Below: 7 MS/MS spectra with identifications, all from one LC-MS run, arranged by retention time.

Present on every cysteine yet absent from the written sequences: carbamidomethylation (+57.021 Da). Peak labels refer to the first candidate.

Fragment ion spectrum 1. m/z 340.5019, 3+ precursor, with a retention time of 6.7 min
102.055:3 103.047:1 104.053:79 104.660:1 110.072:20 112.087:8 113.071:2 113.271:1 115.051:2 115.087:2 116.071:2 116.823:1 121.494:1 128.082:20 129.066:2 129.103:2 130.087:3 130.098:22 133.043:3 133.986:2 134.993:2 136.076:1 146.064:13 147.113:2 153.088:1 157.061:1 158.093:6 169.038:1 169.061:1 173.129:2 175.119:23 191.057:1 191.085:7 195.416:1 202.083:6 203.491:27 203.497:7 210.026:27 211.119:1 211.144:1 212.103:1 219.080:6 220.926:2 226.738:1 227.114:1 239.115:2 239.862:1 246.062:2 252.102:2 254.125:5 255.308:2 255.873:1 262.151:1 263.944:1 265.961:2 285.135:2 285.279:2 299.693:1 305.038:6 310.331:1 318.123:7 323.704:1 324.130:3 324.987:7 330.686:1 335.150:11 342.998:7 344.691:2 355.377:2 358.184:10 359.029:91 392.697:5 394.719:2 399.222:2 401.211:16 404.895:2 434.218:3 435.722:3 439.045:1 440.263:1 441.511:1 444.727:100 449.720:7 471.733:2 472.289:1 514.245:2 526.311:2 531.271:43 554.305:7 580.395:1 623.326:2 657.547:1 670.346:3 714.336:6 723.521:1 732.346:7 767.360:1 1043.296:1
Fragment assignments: 175.119 is y1, 335.150 is y2, 434.218 is y3, 531.271 is y4, 401.211 is y6^2, 444.727 is y7^2, 219.080 is b2, 158.093 is y1-NH3, 318.123 is y2-NH3, 514.245 is y4-NH3, 670.346 is y5-NH3, 392.697 is y6-NH3^2, 435.722 is y7-H2O^2, 191.085 is a2, 202.083 is internal-SN, 358.184 is internal-SNR, 104.053 is imm. M, 112.087 is imm. R-NH3, 133.043 is imm. C(cam)
Peptide call: MSNRPVCR
Chance of being right: 0.99
Modified residues: only the fixed ones
Molecular formula: C39H70N16O12S2
Calculated mass: 1018.4801 Da
Mass error: +3.7 ppm
Matched intensity: 47%

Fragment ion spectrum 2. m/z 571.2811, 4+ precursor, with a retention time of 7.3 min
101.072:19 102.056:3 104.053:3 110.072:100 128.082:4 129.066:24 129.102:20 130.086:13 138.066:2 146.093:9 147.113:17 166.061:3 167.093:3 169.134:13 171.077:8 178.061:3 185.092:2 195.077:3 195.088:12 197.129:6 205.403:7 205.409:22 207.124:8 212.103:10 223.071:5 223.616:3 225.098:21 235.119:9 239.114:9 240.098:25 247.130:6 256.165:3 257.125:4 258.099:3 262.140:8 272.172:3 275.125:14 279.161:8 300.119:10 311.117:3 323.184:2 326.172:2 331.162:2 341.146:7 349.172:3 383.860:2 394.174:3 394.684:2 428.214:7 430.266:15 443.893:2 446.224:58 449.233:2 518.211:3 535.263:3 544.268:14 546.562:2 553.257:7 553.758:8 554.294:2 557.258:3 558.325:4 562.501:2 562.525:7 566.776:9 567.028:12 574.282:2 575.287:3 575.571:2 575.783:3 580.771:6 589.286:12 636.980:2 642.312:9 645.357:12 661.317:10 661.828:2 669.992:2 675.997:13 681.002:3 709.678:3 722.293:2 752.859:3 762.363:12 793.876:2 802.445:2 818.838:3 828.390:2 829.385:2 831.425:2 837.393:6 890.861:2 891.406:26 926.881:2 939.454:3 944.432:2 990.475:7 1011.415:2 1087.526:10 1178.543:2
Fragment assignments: 147.113 is y1, 262.140 is y2, 349.172 is y3, 446.224 is y4, 223.616 is y4^2, 574.282 is y5, 661.317 is y6, 331.162 is y6^2, 762.363 is y7, 891.406 is y8, 990.475 is y9, 1087.526 is y10, 544.268 is y10^2, 129.102 is y1-H2O, 130.086 is y1-NH3, 428.214 is y4-H2O, 557.258 is y5-NH3, 535.263 is y10-H2O^2, 944.432 is b8-NH3, 1178.543 is b10-NH3, 589.286 is b10-H2O^2, 566.776 is precursor-H2O^4, 567.028 is precursor-NH3^4, 169.134 is internal-PV-CO, 185.092 is internal-PS, 197.129 is internal-PV, 207.124 is internal-PH-CO, 225.098 is internal-HS, 235.119 is internal-PH, 300.119 is internal-PSD, 326.172 is internal-PVE, 642.312 is internal-PVETSQ, 101.072 is imm. Q, 102.056 is imm. E, 110.072 is imm. H
Peptide call: (carb)-ANDKHSHKPHPVETSQPSDK
Chance of being right: 0.99
Modified residues: carbamylation on the N-terminus
Molecular formula: C95H148N32O34
Calculated mass: 2281.0836 Da
Mass error: +5.1 ppm
Matched intensity: 56%

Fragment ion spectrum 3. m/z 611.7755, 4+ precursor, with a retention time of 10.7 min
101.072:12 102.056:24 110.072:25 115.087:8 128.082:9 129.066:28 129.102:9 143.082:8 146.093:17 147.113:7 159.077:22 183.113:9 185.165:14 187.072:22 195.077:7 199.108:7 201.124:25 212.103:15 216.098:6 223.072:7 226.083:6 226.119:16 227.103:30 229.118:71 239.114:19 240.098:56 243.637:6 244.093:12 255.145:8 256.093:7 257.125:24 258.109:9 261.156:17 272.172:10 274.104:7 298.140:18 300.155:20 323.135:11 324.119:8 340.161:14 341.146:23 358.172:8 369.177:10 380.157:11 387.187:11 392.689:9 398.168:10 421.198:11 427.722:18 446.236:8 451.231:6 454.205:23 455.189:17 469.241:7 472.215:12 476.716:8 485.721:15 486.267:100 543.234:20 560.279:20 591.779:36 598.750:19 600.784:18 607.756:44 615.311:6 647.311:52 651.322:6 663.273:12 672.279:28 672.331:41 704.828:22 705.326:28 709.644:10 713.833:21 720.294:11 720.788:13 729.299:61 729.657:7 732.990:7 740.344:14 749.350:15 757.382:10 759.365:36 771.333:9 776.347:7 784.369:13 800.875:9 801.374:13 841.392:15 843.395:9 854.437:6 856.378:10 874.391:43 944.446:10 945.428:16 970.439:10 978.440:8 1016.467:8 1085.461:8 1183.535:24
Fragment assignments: 272.172 is y2, 446.236 is y4, 560.279 is y5, 647.311 is y6, 784.369 is y7, 392.689 is y7^2, 841.392 is y8, 421.198 is y8^2, 970.439 is y9, 485.721 is y9^2, 1085.461 is y10, 543.234 is y10^2, 607.756 is y11^2, 672.279 is y12^2, 729.299 is y13^2, 274.104 is b3, 255.145 is y2-NH3, 476.716 is y9-H2O^2, 598.750 is y11-H2O^2, 663.273 is y12-H2O^2, 720.294 is y13-H2O^2, 720.788 is y13-NH3^2, 256.093 is b3-H2O, 240.098 is internal-EGA-H2O, 258.109 is internal-EGA, 300.155 is internal-IDA, 387.187 is internal-IDAS, 102.056 is imm. E, 110.072 is imm. H
Peptide call: SEGAKIDASKNEEDEGHSNSSPR
Chance of being right: 0.90
Modified residues: none
Molecular formula: C96H154N32O43
Calculated mass: 2443.0848 Da
Mass error: -4.8 ppm
Matched intensity: 32%

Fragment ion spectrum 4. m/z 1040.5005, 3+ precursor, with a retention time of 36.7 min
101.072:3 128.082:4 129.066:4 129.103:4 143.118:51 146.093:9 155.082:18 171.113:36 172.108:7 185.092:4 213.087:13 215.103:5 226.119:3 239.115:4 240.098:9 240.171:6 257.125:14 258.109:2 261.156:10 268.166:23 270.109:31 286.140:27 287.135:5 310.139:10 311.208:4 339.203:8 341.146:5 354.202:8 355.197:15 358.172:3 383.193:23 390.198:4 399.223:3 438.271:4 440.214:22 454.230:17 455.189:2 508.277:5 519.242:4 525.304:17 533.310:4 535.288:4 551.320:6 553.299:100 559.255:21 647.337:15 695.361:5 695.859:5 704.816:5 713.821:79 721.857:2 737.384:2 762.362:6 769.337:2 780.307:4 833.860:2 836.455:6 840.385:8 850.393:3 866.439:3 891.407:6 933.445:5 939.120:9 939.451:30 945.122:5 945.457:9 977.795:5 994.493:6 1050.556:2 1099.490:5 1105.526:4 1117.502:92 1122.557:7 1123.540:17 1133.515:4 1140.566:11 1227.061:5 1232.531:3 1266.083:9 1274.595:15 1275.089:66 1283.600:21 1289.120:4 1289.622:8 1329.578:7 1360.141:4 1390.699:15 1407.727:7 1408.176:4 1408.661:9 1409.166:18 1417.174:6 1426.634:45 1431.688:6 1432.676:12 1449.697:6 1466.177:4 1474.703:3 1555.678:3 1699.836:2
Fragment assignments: 261.156 is y2, 390.198 is y3, 519.242 is y4, 647.337 is y5, 762.362 is y6, 891.407 is y7, 1117.502 is y9, 559.255 is y9^2, 1232.531 is y10, 1329.578 is y11, 1426.634 is y12, 713.821 is y12^2, 1555.678 is y13, 1122.557 is b11, 129.103 is y1-H2O, 1099.490 is y9-H2O, 704.816 is y12-H2O^2, 769.337 is y13-H2O^2, 833.860 is y14-NH3^2, 1105.526 is b11-NH3, 268.166 is internal-PGL, 270.109 is internal-DPG, 286.140 is internal-AVD, 310.139 is internal-PPD, 355.197 is internal-GLPS, 383.193 is internal-AVDP, 551.320 is internal-PGLPSV, 101.072 is imm. Q
Peptide call: CPSKAVDPGLPSVKQEPPDPEEDKEENK
Chance of being right: 0.90
Modified residues: only the fixed ones
Molecular formula: C132H211N35O50S
Calculated mass: 3118.4765 Da
Mass error: +1.0 ppm
Matched intensity: 38%

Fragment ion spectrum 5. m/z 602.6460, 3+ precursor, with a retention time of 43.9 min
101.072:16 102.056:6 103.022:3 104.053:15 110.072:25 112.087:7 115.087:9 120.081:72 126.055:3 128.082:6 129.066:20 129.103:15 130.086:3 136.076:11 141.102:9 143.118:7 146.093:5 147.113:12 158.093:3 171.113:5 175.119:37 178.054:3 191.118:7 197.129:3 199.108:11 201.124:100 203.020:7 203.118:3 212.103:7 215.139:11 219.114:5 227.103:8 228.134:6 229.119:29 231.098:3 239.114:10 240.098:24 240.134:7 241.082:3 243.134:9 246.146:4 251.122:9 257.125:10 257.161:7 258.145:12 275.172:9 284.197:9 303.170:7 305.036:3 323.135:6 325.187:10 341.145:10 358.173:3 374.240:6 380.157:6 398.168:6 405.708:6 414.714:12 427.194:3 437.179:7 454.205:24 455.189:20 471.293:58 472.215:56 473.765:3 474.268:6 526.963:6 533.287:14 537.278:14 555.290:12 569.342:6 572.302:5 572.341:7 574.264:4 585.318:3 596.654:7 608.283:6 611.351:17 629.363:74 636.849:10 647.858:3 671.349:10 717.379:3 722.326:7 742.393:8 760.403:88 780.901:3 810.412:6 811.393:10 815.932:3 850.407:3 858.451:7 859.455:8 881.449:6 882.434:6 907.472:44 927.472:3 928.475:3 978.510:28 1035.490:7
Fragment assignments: 147.113 is y1, 275.172 is y2, 374.240 is y3, 471.293 is y4, 572.341 is y5, 629.363 is y6, 760.403 is y7, 907.472 is y8, 978.510 is y9, 414.714 is b7^2, 129.103 is y1-H2O, 130.086 is y1-NH3, 257.161 is y2-H2O, 258.145 is y2-NH3, 611.351 is y6-H2O, 742.393 is y7-H2O, 405.708 is b7-H2O^2, 325.187 is internal-PVQ, 101.072 is imm. Q, 102.056 is imm. E, 104.053 is imm. M, 120.081 is imm. F
Peptide call: (ac)-GDEKDIKAFMGTPVQK
Chance of being right: 0.95
Modified residues: acetylation on the N-terminus
Molecular formula: C79H128N20O26S
Calculated mass: 1804.9029 Da
Mass error: +7.3 ppm
Matched intensity: 40%

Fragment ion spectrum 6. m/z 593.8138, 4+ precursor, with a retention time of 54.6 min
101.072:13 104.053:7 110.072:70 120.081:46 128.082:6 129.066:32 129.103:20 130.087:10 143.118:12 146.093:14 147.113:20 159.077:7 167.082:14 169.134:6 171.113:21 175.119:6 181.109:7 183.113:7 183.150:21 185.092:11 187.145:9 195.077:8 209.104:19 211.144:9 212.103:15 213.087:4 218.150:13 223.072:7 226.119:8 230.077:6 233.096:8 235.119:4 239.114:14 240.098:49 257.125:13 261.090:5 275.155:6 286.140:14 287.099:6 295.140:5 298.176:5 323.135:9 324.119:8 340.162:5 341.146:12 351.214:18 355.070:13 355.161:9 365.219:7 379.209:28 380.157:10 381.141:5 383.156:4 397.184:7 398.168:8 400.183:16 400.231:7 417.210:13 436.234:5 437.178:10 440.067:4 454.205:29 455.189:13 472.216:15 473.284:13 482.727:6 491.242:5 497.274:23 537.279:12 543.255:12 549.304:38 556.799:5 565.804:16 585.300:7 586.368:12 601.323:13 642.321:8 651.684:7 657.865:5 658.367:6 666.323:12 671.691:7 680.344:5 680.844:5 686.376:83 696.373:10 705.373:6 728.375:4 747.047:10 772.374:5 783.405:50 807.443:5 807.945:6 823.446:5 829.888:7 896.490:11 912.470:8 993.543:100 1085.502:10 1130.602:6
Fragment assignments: 147.113 is y1, 218.150 is y2, 365.219 is y3, 183.113 is y3^2, 549.304 is y5, 275.155 is y5^2, 696.373 is y6, 783.405 is y7, 896.490 is y8, 993.543 is y9, 497.274 is y9^2, 1130.602 is y10, 565.804 is y10^2, 601.323 is y11^2, 657.865 is y12^2, 686.376 is y13^2, 807.443 is y15^2, 912.470 is b17^2, 129.103 is y1-H2O, 130.087 is y1-NH3, 556.799 is y10-H2O^2, 143.118 is internal-LG-CO, 167.082 is internal-PS-H2O, 171.113 is internal-LG, 181.109 is internal-AH-CO, 183.150 is internal-PI-CO, 185.092 is internal-PS, 209.104 is internal-AH, 211.144 is internal-PI, 230.077 is internal-DN, 235.119 is internal-HP, 286.140 is internal-LGD, 287.099 is internal-GDN, 298.176 is internal-PIS, 379.209 is internal-GIAH, 400.183 is internal-LGDN, 101.072 is imm. Q, 110.072 is imm. H, 120.081 is imm. F, 658.367 is y12^2 isotope, 807.945 is y15^2 isotope
Peptide call: (pyro)-QSFKLGDNKGIAHPISFPSFAK
Chance of being right: 0.99
Modified residues: cyclisation to pyroglutamate on the N-terminus
Molecular formula: C111H166N28O30
Calculated mass: 2371.2325 Da
Mass error: -2.7 ppm
Matched intensity: 57%

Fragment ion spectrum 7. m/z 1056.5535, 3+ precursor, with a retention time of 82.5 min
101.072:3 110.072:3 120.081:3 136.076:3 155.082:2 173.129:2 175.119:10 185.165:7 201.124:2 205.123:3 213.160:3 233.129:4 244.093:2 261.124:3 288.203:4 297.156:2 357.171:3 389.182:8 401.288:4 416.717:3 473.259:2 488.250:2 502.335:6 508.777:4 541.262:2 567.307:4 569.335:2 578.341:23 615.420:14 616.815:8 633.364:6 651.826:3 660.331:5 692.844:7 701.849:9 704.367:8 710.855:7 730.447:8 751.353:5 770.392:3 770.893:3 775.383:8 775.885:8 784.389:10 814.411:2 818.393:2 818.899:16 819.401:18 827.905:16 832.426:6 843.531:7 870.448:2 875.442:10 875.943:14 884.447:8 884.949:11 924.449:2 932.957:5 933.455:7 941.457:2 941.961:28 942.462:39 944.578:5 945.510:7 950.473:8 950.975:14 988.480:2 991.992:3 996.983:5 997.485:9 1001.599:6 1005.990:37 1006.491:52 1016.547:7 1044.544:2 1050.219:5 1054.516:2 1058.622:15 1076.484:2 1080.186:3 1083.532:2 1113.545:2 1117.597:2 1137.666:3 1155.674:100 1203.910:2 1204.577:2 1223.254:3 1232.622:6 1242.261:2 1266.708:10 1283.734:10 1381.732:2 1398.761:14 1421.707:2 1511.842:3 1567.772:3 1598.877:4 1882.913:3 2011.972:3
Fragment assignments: 175.119 is y1, 288.203 is y2, 401.288 is y3, 502.335 is y4, 615.420 is y5, 730.447 is y6, 843.531 is y7, 944.578 is y8, 1001.599 is y9, 1058.622 is y10, 1155.674 is y11, 578.341 is y11^2, 1283.734 is y12, 1398.761 is y13, 1511.842 is y14, 1598.877 is y15, 1137.666 is y11-H2O, 569.335 is y11-H2O^2, 1266.708 is y12-NH3, 633.364 is y12-H2O^2, 1381.732 is y13-NH3, 541.262 is internal-PGGTLD, 101.072 is imm. Q, 110.072 is imm. H, 120.081 is imm. F
Peptide call: (ac)-CRPLHQLATDSTFSLDQPGGTLDLTLIR
Chance of being right: 0.90
Modified residues: acetylation on the N-terminus
Molecular formula: C137H223N39O45S
Calculated mass: 3166.6081 Da
Mass error: +9.6 ppm
Matched intensity: 34%

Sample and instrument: Sample from Homo sapiens. Experimental condition: strain: U2OS; material: cells; method: Q Exactive HF. These are HCD spectra.